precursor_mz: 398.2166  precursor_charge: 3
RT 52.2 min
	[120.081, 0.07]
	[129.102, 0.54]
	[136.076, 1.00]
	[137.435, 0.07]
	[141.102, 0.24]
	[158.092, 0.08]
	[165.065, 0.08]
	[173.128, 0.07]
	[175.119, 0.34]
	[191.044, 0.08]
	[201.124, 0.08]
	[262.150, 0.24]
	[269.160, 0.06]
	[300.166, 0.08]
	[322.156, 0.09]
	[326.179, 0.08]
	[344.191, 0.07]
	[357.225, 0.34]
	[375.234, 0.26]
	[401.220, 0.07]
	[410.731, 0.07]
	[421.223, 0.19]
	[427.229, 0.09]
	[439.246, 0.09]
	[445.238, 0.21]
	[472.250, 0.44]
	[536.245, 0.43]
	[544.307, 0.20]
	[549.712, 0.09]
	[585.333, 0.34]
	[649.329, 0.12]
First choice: K(gg)TTVLDVM(ox)R
Assignment confidence: confident, 99%
Modifications: a diglycine remnant of ubiquitin on K1 and oxidation on M8 | Elemental formula: C49H89N15O17S | Monoisotopic mass: 1191.6282 Da | Error: -0.2 ppm | Intensity explained: 48% | Backbone bonds with an ion: 7 of 8 | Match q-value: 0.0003 | Order not shown by the fragments: K1-T2
Annotation:
ion	m/z
y4-CH4SO	472.250
y4	536.245
y1	175.119
y5-CH4SO	585.333
y3-CH4SO	357.225
b3	445.238
b4	544.307
y3	421.223
y5	649.329
b3-H2O	427.229
y2	322.156
y1-NH3	158.092
b2-H2O	326.179
b2	344.191

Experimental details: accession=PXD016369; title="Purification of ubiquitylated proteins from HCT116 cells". Sample source (organism): Homo sapiens. The study asks which proteins become ubiquitylated when human colon carcinoma cells are exposed to hyperosmotic stress. HCT116 cells were treated with 0.2 M sucrose for 0, 15 or 30 min in two biological replicate experiments, and di-Gly (ubiquitin remnant) peptides were profiled label-free. Enzyme used for proteolysis: trypsin. The mass spectrometer used for acquisition was Q Exactive.